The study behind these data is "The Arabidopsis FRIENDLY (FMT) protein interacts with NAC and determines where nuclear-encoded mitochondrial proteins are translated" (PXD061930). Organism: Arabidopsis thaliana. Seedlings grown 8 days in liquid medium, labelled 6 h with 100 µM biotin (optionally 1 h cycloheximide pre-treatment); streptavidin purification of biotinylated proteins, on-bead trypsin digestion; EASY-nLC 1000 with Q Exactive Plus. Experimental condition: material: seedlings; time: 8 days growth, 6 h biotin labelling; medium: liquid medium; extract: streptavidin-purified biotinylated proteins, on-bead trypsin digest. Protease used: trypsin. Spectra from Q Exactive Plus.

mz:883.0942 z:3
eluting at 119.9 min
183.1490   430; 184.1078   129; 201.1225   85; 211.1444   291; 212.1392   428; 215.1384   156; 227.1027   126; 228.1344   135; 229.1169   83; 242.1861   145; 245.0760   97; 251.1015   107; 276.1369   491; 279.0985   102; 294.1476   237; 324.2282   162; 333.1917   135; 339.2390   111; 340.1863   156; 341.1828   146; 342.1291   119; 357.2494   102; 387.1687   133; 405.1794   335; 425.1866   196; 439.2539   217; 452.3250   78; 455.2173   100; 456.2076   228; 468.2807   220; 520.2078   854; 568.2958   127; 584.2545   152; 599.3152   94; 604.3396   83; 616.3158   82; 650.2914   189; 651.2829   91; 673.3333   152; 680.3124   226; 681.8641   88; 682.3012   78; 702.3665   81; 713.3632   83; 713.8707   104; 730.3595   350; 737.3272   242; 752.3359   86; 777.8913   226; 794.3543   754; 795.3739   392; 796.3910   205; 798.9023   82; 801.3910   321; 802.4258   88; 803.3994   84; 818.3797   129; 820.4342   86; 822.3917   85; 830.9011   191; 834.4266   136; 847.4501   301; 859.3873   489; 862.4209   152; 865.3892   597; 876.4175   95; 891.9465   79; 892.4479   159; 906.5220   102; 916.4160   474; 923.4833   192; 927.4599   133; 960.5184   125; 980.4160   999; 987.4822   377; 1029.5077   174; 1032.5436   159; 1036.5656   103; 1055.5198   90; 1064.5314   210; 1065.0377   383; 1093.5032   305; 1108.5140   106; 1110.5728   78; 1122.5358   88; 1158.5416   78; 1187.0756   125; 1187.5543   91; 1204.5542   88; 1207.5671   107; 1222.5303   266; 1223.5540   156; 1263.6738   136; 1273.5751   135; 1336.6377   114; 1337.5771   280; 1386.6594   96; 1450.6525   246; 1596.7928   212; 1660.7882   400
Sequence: M(ox)KEDPELKPILDEIDAGGPSAMM(ox)K (confidence 95%); M(ox)KEDPELKPILDEIDAGGPSAM(ox)MK (confidence 5%)
PTMs: oxidation on M1 and oxidation on M23 | Monoisotopic mass: 2646.2591 Da | Mass error: +0.6 ppm | Cleavages seen: 16 of 23 | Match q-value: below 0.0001 | Measured neutral mass: 2646.261 Da
Annotated peaks under the best match: 183.1490 (internal-PI-CO), 201.1225 (internal-LD-CO), 211.1444 (internal-PI), 212.1392 (b2-CH4SO), 227.1027 (internal-PE), 229.1169 (internal-LD), 242.1861 (internal-LK), 245.0760 (internal-ED), 276.1369 (b2), 294.1476 (y2), 324.2282 (internal-PIL), 339.2390 (internal-LKP), 340.1863 (internal-PEL), 341.1828 (b3-CH4SO), 342.1291 (internal-EDP), 387.1687 (b3-H2O), 405.1794 (b3), 425.1866 (y3), 439.2539 (internal-PILD), 452.3250 (internal-LKPI), 456.2076 (b4-CH4SO), 468.2807 (internal-PELK), 520.2078 (b4), 568.2958 (internal-PILDE), 599.3152 (b10^2+), 616.3158 (y6-CH4SO), 673.3333 (y7-CH4SO), 680.3124 (y6), 682.3012 (b6-CH4SO), 713.3632 (b12^2+), 713.8707 (b12^2+ isotope), 737.3272 (y7), 777.8913 (b13^2+), 794.3543 (y8), 798.9023 (y16-CH4SO^2+), 801.3910 (y9-CH4SO), 822.3917 (y16-NH3^2+), 830.9011 (y16^2+), 834.4266 (b14^2+), 859.3873 (b7), 865.3892 (y9), 891.9465 (b15^2+), 892.4479 (b15^2+ isotope), 916.4160 (y10-CH4SO), 923.4833 (b8-CH4SO), 927.4599 (b16^2+), 980.4160 (y10), 987.4822 (b8), 1029.5077 (y11-CH4SO), 1055.5198 (y20-H2O^2+), 1064.5314 (y20^2+), 1065.0377 (y20^2+ isotope), 1093.5032 (y11), 1158.5416 (y12-CH4SO), 1204.5542 (y12-H2O), 1222.5303 (y12), 1273.5751 (y13-CH4SO), 1337.5771 (y13), 1386.6594 (y14-CH4SO), 1450.6525 (y14), 1596.7928 (y16-CH4SO), 1660.7882 (y16)